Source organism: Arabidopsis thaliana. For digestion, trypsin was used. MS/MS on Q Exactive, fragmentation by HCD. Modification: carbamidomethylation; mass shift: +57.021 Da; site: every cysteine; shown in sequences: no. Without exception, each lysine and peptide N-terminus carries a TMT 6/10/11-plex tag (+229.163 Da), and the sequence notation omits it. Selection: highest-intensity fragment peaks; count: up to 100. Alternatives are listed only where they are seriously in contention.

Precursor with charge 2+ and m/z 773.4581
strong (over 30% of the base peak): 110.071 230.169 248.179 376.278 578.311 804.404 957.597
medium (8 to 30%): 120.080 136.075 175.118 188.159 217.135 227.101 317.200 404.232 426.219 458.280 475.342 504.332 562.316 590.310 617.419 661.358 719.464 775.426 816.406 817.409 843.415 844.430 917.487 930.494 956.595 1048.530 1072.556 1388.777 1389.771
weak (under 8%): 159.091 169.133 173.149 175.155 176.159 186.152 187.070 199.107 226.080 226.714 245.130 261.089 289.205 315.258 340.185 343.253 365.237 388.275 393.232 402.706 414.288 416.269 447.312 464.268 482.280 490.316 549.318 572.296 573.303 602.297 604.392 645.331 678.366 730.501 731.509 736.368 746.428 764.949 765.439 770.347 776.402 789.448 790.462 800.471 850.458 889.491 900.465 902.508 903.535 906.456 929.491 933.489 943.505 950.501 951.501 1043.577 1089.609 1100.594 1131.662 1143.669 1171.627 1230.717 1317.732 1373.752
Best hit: SSWPELLGAK
Probability correct: 0.90
Elemental formula: C66[13C]8H118N14[15N]2O19
Theoretical neutral mass: 1544.8968 Da
Share of listed intensity explained: 30%
Backbone bonds with an ion: 8 of 9
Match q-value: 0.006
Residues the ladder does not order: P4-E5
Fragment matches:
  159.091 immonium W
  230.169 intact tag
  289.205 a1
  317.200 b1
  340.185 int PEL
  376.278 y1
  404.232 b2
  447.312 y2
  504.332 y3
  562.316 a3
  572.296 b3-H2O
  590.310 b3
  617.419 y4
  730.501 y5
  816.406 b5
  929.491 b6
  956.595 y7